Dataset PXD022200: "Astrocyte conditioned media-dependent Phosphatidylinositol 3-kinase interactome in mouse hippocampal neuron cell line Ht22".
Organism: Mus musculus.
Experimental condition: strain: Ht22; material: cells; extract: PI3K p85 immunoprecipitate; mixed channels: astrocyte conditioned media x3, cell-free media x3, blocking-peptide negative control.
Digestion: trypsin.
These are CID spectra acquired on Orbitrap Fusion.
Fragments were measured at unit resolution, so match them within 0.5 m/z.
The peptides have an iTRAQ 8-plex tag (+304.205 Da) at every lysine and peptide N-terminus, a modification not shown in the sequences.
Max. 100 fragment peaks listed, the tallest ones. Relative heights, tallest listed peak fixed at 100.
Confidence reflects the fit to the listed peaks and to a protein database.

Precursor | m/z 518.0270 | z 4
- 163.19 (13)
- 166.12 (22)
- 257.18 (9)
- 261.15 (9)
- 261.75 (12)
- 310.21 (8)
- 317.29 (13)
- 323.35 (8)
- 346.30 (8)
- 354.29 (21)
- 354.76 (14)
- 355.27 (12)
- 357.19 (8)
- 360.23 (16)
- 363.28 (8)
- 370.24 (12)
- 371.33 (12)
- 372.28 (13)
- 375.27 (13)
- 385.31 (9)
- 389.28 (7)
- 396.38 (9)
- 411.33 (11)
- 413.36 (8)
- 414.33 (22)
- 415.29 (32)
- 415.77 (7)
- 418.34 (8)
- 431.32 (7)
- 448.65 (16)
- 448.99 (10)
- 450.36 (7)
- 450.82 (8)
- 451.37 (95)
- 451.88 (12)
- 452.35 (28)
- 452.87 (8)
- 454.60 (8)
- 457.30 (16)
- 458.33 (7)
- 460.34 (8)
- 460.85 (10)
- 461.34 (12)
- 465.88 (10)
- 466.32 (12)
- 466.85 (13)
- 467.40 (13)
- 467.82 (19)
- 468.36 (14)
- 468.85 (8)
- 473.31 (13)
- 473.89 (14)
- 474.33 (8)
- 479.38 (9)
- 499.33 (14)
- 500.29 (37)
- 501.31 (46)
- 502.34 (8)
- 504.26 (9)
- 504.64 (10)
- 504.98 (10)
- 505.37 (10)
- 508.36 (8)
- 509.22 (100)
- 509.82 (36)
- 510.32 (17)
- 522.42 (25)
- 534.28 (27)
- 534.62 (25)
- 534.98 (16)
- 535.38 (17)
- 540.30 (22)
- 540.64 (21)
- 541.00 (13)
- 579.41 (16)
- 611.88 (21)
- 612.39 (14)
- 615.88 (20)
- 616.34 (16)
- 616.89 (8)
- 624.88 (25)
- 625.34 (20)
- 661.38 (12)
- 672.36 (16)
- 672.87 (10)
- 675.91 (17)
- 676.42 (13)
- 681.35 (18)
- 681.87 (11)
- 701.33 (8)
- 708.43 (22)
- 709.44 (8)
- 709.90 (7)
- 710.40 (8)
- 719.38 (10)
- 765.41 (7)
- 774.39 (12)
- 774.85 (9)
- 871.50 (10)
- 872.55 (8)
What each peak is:
451.37 y1
509.22 b7-H2O^2 or y7-H2O^2
522.42 y2
611.88 y9^2
624.88 b9^2
675.91 y10^2
681.35 b10^2
708.43 y4
709.44 y4+i
709.90 b11^2
719.38 b4 or y11^2
765.41 b12-H2O^2
774.39 b12^2
Proposed peptide: DDPSQSTNVLGEAK
Probability: 0.99
PTMs: only the fixed ones; Molecular formula: C73[13C]14H145N23[15N]2O32; Precursor error: -5.3 ppm; Matched intensity: 24%; Bond coverage: 7 of 13; From protein: Immunoglobulin G-binding protein A (spa, P38507); Protein positions: 131-144; Protein's organism: Staphylococcus aureus; Order taken from the database: D1-S4, S6-V9